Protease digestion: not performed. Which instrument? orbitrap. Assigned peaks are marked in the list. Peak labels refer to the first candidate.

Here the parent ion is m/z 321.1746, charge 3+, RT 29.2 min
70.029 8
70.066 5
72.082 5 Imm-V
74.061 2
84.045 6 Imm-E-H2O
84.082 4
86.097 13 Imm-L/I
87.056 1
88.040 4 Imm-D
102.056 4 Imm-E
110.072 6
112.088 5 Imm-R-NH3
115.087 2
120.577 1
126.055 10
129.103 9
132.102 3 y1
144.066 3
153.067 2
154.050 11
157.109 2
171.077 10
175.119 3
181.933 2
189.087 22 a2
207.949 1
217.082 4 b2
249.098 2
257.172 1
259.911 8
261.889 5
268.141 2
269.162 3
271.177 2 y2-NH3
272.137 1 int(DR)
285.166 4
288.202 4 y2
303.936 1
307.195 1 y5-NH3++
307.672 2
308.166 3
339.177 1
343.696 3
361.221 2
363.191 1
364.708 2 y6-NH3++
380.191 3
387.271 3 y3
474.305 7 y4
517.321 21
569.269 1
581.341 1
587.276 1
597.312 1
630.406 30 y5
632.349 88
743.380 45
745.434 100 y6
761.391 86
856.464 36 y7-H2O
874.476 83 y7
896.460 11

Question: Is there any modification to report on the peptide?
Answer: None.

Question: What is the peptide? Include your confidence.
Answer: SEDRSVRI
Certainty: firm, 99%

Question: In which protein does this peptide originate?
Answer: tRNA (34-2'-O)-methyltransferase regulator WDR6 (WDR6, Q9NNW5), residues 228 to 235.

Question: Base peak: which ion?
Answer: You are looking at y6 at m/z 745.434, which corresponds to the last 6 residues (DRSVRI), charge 1+.